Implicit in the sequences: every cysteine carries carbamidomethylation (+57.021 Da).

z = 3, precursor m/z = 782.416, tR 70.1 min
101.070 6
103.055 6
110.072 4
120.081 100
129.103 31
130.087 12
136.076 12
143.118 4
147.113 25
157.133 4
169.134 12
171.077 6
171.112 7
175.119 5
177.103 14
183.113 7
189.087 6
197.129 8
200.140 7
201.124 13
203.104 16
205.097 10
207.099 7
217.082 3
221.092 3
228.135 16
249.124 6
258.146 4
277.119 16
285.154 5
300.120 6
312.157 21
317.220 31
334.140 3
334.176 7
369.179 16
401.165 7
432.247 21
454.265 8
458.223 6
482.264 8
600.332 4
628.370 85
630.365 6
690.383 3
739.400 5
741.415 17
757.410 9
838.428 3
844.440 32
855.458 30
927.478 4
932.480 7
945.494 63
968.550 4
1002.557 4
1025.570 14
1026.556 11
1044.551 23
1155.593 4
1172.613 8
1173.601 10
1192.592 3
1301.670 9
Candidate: KVDDGLLNLGFEVTSEPVDGLK, 0.99
Mods: none | Chemical formula: C104H169N25O36 | Theoretical neutral mass: 2344.2162 Da | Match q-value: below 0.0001
Interpreted peaks:
  120.081 immonium F
  628.370 y6
  945.494 y9
  844.440 y8
  317.220 y3
  129.103 y1-H2O
  855.458 b8
  147.113 y1
  1044.551 y10
  432.247 y4
  312.157 internal PVD
  741.415 b7
  228.135 internal LN
  277.119 internal FE
  369.179 internal PVDG
  177.103 internal GF-CO
  1025.570 b10
  201.124 internal VT
  169.134 internal PV-CO
  130.087 y1-NH3
  1026.556 y10-H2O
  205.097 internal GF
  1173.601 y11
  757.410 y7
  1301.670 b12
  197.129 internal PV
  1172.613 b11
  482.264 internal PVDGL
  183.113 internal VT-H2O
  401.165 internal DDGL
  200.140 internal LN-CO
  171.112 internal GL
  171.077 internal TS-H2O
  458.223 b4
  189.087 internal TS
  249.124 b5-H2O(2+)
  739.400 y7-H2O
  285.154 internal NLG
  143.118 internal GL-CO
  927.478 y9-H2O
  968.550 b9
  1155.593 b11-NH3
  838.428 b8-NH3
  334.140 internal GFE
  217.082 internal SE

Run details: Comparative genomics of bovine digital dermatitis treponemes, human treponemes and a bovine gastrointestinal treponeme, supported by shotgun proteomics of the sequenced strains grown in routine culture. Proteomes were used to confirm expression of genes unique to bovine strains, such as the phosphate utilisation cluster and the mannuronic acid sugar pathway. The proteins underwent trypsin digestion. Instrument | Q Exactive.